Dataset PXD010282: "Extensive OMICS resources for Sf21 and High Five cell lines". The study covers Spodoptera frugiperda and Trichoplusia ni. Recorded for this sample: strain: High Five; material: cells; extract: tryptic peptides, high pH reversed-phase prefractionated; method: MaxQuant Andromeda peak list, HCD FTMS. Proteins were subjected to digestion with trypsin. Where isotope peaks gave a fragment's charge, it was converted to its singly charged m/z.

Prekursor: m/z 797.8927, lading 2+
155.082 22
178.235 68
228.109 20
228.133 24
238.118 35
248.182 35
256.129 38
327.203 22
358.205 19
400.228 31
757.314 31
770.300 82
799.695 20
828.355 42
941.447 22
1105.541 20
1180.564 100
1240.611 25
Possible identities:
1. GPTVADLLADSFGM[+15.9949]GK: 90%
PTMs: oxidation on M14 | Elemental formula: C69H111N17O24S | Theoretical neutral mass: 1593.7709 Da | Precursor error: -0.0 ppm | Bonds covered: 6 of 15 | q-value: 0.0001 | Source protein: LOW QUALITY PROTEIN: baculoviral IAP repeat-containing protein 6-like (LOC113492500, A0A7E5VBV7) | Position in protein: 2190-2205 | Taxon: Trichoplusia ni | Precursor neutral mass: 1593.771 Da | Residues the ladder does not order: G1-P2, A5-L7, D10-K16
Peak annotations:
155.082 22 b2
178.235 68 ?
228.109 20 ?
228.133 24 a3
238.118 35 b3-H2O
248.182 35 ?
256.129 38 b3
327.203 22 ?
358.205 19 ?
400.228 31 ?
757.314 31 y7
770.300 82 ?
799.695 20 ?
828.355 42 y8
941.447 22 y9
1105.541 20 ?
1180.564 100 ?
1240.611 25 y12